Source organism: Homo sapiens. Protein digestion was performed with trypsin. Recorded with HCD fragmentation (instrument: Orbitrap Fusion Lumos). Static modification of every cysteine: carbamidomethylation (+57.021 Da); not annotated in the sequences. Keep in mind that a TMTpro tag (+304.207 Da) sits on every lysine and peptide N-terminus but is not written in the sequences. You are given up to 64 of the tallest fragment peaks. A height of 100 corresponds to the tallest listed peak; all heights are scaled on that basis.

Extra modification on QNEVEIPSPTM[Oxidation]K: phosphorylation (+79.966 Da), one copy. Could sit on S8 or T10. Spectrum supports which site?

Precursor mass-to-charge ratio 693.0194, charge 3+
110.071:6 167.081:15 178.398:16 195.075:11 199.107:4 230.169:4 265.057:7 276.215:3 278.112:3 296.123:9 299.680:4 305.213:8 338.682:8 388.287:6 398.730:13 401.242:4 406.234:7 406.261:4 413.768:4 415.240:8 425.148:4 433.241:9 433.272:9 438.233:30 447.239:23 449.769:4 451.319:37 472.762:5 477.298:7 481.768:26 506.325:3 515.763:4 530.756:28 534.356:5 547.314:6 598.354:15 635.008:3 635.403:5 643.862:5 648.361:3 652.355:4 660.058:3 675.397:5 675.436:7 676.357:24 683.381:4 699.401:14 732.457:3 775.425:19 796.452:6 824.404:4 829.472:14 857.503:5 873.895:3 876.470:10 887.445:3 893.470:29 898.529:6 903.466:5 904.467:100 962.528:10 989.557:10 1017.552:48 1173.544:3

So it is S8: QNEVEIPS[Phospho]PTM[Oxidation]K. The site that agrees with y4++ at 398.730, y3 at 699.401 and y4 at 796.452 is S8 and not T10.

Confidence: 99%
Matched peaks: 199.107 (internal PT), 265.057 (internal PS[Phospho]), 299.680 (y2++), 305.213 (tag ion), 398.730 (y4++), 433.241 (y5-H3PO4++), 433.272 (b1), 451.319 (y1), 481.768 (y6-H3PO4++), 530.756 (y6++), 534.356 (y2-CH4SO), 547.314 (b2), 598.354 (y2), 635.403 (y3-CH4SO), 648.361 (a3), 676.357 (b3), 699.401 (y3), 732.457 (y4-CH4SO), 775.425 (b4), 796.452 (y4), 876.470 (a5), 887.445 (b5-NH3), 904.467 (b5), 962.528 (y6-H3PO4), 989.557 (a6), 1017.552 (b6)